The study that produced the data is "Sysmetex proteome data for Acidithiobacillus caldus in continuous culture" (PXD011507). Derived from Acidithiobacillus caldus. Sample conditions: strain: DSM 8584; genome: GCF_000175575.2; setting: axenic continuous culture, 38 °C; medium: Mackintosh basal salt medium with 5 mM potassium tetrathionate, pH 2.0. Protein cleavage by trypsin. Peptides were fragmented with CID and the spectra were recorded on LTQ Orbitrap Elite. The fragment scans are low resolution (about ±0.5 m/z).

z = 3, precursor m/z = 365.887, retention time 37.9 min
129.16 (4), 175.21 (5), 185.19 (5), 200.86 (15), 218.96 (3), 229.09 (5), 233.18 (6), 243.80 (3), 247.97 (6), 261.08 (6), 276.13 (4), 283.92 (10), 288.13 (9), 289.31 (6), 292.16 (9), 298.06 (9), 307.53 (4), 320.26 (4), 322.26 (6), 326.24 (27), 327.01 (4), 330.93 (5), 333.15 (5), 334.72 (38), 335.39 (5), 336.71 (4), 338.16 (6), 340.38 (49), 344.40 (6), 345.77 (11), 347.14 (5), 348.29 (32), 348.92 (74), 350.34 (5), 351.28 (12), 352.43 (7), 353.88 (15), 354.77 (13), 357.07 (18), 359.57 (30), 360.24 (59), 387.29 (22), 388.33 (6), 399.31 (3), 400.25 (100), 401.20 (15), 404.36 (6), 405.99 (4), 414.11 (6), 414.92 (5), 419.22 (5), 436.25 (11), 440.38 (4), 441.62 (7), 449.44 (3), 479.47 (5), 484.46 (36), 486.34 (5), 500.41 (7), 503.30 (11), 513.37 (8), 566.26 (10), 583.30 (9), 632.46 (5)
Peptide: KGIHFIPQR (confidence 99%)
Mods: none | Explained intensity: 40% | Bond coverage: 5 of 8 | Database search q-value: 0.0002 | Protein: Sulfide-quinone reductase (BAE27_14210, A0A1E7YUC4) | Location: 69-77 | Species: Acidithiobacillus caldus | Order taken from the database: G2-H4, P7-Q8
Ion assignments:
- y1+, 175.21
- y3+, 400.25
- y3++, 200.86
- y4+, 513.37
- y8++, 484.46
- b4+, 436.25
- b5+, 583.30
- b5++, 292.16
- b6++, 348.92
- precursor-H2O+++, 360.24
- y3+ M+1, 401.20